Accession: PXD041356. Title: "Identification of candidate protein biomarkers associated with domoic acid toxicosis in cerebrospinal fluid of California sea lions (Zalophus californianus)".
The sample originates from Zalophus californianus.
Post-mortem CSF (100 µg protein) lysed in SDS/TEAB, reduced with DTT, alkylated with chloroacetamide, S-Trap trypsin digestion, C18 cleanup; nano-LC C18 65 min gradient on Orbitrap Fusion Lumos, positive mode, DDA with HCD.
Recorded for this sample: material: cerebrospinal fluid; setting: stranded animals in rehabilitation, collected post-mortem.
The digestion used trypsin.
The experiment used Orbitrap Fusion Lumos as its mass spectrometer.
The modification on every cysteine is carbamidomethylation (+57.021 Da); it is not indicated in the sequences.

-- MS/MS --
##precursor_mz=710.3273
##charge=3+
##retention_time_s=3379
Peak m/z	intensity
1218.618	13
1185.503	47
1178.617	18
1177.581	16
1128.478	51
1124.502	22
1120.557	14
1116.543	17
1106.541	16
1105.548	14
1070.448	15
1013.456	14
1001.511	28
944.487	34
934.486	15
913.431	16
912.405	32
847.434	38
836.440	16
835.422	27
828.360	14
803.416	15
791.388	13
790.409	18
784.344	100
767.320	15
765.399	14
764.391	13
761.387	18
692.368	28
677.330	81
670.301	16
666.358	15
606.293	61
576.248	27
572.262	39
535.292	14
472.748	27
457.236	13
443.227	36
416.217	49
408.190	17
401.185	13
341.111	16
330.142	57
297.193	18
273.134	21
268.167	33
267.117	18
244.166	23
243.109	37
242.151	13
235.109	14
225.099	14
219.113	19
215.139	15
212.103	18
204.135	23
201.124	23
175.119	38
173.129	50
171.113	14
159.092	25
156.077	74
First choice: NWRDPDQTDGPGLAYLSSH
Reliability: 0.99
Mods: none; Theoretical neutral mass: 2127.9610 Da; Mass error: -0.4 ppm; Backbone bonds with an ion: 15 of 18; Taxon: Zalophus californianus; Neutral mass: 2127.960 Da; Peptide ends: one end was not made by the enzyme; Order not shown by the fragments: N1-R3, P5-D6
Labelled peaks: 156.077: y1 | 159.092: Imm-W | 171.113: int GL | 173.129: int LS-CO | 201.124: int LS | 212.103: int GPG | 225.099: y2-H2O | 235.109: int AY | 242.151: int GLA | 243.109: y2 | 268.167: int PGL | 273.134: a2 | 330.142: y3 | 443.227: y4 | 457.236: b3 | 472.748: y9++ | 572.262: b4 | 606.293: y5 | 670.301: b12++ | 677.330: y6 | 767.320: b6-NH3 | 784.344: b6 | 790.409: y7 | 828.360: y16-NH3++ | 847.434: y8 | 912.405: b7 | 944.487: y9 | 1001.511: y10 | 1013.456: b8 | 1116.543: y11 | 1128.478: b9 | 1185.503: b10